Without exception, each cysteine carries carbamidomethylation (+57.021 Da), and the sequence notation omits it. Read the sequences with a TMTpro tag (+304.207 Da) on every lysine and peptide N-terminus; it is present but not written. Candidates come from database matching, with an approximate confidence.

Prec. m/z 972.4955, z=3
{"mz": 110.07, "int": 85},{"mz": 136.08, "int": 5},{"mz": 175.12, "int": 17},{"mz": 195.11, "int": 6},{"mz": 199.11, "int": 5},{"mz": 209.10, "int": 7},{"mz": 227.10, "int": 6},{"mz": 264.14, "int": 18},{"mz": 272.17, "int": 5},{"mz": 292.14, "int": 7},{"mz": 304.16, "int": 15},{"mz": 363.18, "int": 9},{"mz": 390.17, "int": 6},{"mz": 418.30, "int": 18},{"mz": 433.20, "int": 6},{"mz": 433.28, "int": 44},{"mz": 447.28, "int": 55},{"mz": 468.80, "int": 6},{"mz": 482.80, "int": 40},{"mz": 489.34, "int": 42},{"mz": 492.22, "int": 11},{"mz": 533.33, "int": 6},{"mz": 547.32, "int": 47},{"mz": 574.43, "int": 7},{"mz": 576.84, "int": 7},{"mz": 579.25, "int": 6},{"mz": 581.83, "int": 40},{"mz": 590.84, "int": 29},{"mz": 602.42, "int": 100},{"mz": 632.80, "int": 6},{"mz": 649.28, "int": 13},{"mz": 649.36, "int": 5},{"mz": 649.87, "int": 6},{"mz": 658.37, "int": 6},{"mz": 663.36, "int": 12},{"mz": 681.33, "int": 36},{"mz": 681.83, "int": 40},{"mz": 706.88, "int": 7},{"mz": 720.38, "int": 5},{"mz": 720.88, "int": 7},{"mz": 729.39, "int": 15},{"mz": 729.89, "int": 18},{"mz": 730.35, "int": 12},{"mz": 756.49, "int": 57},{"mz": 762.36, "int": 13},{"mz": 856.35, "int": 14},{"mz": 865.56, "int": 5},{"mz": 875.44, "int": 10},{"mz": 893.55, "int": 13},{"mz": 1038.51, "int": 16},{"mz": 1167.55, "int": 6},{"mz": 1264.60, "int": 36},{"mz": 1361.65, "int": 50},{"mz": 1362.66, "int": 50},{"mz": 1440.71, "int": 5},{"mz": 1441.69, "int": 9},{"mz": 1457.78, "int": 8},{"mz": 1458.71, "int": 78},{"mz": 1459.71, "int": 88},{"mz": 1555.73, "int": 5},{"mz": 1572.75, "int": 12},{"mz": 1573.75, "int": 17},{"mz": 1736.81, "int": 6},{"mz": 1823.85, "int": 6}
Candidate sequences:
1) LALPGHAESYNPPPEYLLSEEER (0.99)
Modified residues: only the fixed ones | Formula: C125[13C]7H200N30[15N]2O42 | Error: -0.9 ppm | Cleavages seen: 20 of 22 | Species: Homo sapiens | Stretches of unproven order: P4-G5, S19-E20
Fragment matches: [(175.12, "y1"), (304.16, "y2"), (433.20, "y3"), (649.28, "y5"), (762.36, "y6"), (875.44, "y7"), (1038.51, "y8"), (1167.55, "y9"), (1264.60, "y10"), (632.80, "y10^2"), (1361.65, "y11"), (681.33, "y11^2"), (1458.71, "y12"), (1572.75, "y13"), (418.30, "b1"), (489.34, "b2"), (602.42, "b3"), (756.49, "b5"), (893.55, "b6"), (447.28, "b6^2"), (482.80, "b7^2"), (547.32, "b8^2"), (590.84, "b9^2"), (1457.78, "b11"), (729.39, "b11^2"), (1440.71, "y12-H2O"), (1441.69, "y12-NH3"), (1555.73, "y13-NH3"), (581.83, "b9-H2O^2"), (663.36, "b10-H2O^2"), (720.38, "b11-H2O^2"), (720.88, "b11-NH3^2"), (1362.66, "b22-NH3^2"), (574.43, "a3"), (865.56, "a6"), (195.11, "PP internal"), (199.11, "PE-CO internal"), (209.10, "HA internal"), (227.10, "PE internal"), (292.14, "PGH internal"), (363.18, "PGHA internal"), (390.17, "PEY internal"), (492.22, "PGHAE internal"), (579.25, "PGHAES internal"), (110.07, "Imm-H"), (136.08, "Imm-Y"), (681.83, "y11^2 isotope"), (729.89, "b11^2 isotope"), (1459.71, "y12 isotope"), (1573.75, "y13 isotope")]

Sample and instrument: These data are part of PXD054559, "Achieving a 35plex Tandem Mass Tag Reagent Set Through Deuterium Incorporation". Biological source: Homo sapiens. Sample details: material: cells. The protease used was trypsin. Dissociation method: HCD.